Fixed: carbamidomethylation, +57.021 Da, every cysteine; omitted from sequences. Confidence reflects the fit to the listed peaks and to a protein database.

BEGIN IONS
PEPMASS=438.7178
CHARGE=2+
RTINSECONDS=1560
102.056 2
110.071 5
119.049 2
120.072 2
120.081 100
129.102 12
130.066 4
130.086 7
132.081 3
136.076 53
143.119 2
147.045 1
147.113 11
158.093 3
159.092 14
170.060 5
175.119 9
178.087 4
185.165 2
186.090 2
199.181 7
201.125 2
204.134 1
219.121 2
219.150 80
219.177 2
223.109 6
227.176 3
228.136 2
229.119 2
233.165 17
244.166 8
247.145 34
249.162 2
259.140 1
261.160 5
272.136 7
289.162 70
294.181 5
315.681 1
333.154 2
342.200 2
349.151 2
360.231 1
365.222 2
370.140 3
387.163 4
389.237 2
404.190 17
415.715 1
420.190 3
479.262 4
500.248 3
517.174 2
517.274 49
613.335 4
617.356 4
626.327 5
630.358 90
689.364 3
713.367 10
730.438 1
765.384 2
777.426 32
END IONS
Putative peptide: YSFNAFK (confidence 99%)
Modified residues: none
Explained intensity: 30%
Bond coverage: 6 of 6
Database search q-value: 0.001
Order taken from the database: none
Labelled peaks: 120.08: immonium F | 129.10: y1-H2O | 130.09: y1-NH3 | 136.08: immonium Y | 147.11: y1 | 223.11: a2 | 294.18: y2 | 333.15: internal FNA | 349.15: internal SFN | 365.22: y3 | 420.19: internal SFNA | 479.26: y4 | 626.33: y5 | 713.37: y6
Probable co-eluting peptide: VFIIDNR, charge 2, m/z 438.75; its peaks: 175.12: y1 | 247.15: b2 | 289.16: y2 | 360.23: b3 | 404.19: y3 | 517.27: y4 | 630.36: y5 | 777.43: y6

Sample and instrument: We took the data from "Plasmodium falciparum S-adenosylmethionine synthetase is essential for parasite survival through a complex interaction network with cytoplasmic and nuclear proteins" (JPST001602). Experimental condition: organism: Plasmodium falciparum; strain: NF54; extract: streptavidin pull-down of biotinylated proteins; method: nanoLC-MS/MS Orbitrap Exploris 480 DDA positive mode. Protein cleavage by trypsin. The fragmentation method was HCD.